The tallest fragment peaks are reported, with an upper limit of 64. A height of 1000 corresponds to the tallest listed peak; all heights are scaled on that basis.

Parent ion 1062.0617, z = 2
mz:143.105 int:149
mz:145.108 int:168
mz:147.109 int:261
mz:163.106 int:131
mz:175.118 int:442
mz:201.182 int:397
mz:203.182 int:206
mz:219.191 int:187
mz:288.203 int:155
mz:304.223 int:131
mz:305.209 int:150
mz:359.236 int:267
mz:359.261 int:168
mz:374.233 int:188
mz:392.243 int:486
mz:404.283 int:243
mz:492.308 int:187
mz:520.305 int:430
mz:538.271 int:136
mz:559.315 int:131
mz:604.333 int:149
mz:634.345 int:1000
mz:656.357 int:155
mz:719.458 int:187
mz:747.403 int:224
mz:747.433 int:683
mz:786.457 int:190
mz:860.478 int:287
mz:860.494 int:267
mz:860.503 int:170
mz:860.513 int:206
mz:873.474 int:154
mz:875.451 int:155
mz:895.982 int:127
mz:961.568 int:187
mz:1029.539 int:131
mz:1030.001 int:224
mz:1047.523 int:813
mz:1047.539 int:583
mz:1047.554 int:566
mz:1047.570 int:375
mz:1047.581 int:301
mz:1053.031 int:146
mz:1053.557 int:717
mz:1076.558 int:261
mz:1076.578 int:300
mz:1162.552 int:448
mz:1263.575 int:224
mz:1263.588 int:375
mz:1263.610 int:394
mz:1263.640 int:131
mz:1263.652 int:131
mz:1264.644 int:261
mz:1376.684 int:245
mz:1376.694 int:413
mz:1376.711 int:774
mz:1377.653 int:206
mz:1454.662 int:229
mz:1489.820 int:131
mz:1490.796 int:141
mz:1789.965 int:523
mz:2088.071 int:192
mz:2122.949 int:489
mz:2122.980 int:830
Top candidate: (+304.21)-SQNIITDSSSLNAEAIR - confident
Modified residues: an iTRAQ 8-plex tag on the N-terminus
Chemical formula: C81[13C]7H151N26[15N]O33
Calculated mass: 2122.1173 Da
Error: -4.0 ppm
Matched intensity: 40%
Bond coverage: 13 of 16
From protein: Spectrin beta chain, non-erythrocytic 1 (Sptbn1, Q62261)
Position in protein: 1548-1564
Taxon: Mus musculus
Observed mass: 2122.109 Da
Order taken from the database: L11-N12, A13-E14
Peak identities:
175.118  y1
288.203  y2
359.236  y3
559.315  y5
786.457  y7
873.474  y8
1047.539  y10
1162.552  y11
1263.610  y12
1376.694  y13
392.243  b1
520.305  b2
634.345  b3
747.433  b4
860.513  b5
961.568  b6
1076.578  b7
1029.539  y10-H2O
492.308  a2
1053.557  prec-NH3 2+
305.209  intact tag

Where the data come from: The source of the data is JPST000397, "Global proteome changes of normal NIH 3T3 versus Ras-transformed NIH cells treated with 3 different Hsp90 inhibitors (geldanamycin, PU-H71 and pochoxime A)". Source species: Mus musculus. The sample: material: cultured fibroblast cells; time: 24 h treatment; medium: DMEM with 10% fetal bovine serum; mixed in run: normal NIH-3T3 and Ras-transformed NIH-3T3 cells treated with vehicle (DMSO), geldanamycin, PU-H71 or pochoxime A. The protein sample was treated with trypsin for digestion. MS instrument: TripleTOF 5600.